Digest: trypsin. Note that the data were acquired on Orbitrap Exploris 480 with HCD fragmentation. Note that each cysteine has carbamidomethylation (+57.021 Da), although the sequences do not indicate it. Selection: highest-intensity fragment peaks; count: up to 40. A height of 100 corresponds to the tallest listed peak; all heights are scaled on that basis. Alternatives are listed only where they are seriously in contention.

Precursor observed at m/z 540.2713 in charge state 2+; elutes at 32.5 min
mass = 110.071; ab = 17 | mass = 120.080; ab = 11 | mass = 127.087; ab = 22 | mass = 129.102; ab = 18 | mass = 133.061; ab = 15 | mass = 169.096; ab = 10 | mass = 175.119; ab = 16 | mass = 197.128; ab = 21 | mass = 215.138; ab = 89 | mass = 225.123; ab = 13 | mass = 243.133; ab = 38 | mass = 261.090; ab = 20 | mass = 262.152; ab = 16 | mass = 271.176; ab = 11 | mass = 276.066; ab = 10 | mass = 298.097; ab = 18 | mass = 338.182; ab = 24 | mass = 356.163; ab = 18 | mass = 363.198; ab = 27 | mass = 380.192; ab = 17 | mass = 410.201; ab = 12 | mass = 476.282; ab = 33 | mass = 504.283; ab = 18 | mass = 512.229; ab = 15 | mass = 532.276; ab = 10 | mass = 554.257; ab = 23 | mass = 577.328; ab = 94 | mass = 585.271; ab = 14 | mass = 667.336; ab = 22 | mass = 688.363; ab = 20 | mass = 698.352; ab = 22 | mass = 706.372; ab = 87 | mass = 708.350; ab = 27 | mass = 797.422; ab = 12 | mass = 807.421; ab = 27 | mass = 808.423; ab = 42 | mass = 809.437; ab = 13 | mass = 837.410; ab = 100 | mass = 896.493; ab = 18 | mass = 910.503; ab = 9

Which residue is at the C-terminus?
Arginine, symbol R.

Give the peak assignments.
y1 at 175.119 | a2 at 215.138 | b2-18 at 225.123 | b2 at 243.133 | internal ME at 261.090 | y2 at 262.152 | b3-18 at 356.163 | y3 at 363.198 | y7-18^2+ at 410.201 | y4 at 476.282 | y5 at 577.328 | y6-18 at 688.363 | y6 at 706.372 | y7 at 837.410

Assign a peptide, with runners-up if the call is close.
- ELMETLTSR, very high